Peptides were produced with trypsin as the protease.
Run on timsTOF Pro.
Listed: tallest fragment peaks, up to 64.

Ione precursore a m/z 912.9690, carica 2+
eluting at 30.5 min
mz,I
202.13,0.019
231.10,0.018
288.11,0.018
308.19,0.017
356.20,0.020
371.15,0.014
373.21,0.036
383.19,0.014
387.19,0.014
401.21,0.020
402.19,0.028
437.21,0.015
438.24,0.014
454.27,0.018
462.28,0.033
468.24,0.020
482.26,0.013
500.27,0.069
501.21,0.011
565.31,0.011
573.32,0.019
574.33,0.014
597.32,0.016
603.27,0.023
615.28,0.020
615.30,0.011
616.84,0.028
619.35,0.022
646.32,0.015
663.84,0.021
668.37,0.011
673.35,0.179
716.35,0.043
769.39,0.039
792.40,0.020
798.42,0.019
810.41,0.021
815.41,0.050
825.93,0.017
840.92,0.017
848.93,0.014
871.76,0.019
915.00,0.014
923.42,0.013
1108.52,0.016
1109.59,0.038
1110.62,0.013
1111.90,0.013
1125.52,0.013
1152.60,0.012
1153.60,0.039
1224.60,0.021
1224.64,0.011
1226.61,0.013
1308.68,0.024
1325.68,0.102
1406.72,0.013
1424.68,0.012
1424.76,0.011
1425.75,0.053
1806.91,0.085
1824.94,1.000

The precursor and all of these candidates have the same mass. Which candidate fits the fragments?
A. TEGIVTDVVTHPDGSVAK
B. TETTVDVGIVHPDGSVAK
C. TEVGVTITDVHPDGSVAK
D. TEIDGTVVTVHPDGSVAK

A, TEGIVTDVVTHPDGSVAK. Matched b and y ions stand at 13 for A, 4 for B, 5 for C and 7 for D.

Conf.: 0.99
Annotated peaks:
231.10: b_2
288.11: b_3
383.19: b_4-H2O
401.21: b_4
482.26: b_5-H2O
500.27: b_5
673.35: y_7
716.35: b_7
792.40: y_8-H2O
810.41: y_8
815.41: b_8
1109.59: y_11
1152.60: b_11
1224.64: y_12
1325.68: y_13
1406.72: y_14-H2O
1424.76: y_14
1824.94: p